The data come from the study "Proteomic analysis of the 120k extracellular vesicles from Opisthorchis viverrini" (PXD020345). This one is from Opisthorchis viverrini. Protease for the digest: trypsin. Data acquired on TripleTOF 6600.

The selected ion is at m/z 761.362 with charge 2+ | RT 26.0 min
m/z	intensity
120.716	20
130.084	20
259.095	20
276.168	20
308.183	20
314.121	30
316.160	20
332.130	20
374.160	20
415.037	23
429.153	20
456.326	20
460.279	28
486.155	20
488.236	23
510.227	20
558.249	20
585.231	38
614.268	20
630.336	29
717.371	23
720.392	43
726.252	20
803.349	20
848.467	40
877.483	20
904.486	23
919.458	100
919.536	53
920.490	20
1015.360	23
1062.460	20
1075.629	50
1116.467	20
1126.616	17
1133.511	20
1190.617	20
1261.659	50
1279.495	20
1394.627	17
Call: EMADGVAQM[+15.9949]IAIEK
ID confidence: 90%
Mods: oxidation on M9
Matched intensity: 36%
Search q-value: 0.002
Peak identities:
| m/z | ion |
|---|---|
| 130.08 | y1-NH3 |
| 314.12 | b3-H2O |
| 332.13 | b3 |
| 429.15 | b4-H2O |
| 460.28 | y4 |
| 585.23 | b6-H2O |
| 720.39 | y6 |
| 848.47 | y7 |
| 1062.46 | b10 |
| 1116.47 | b11-NH3 |
| 1126.62 | y11-CH4SO |
| 1133.51 | b11 |
| 1190.62 | y11 |
| 1261.66 | y12 |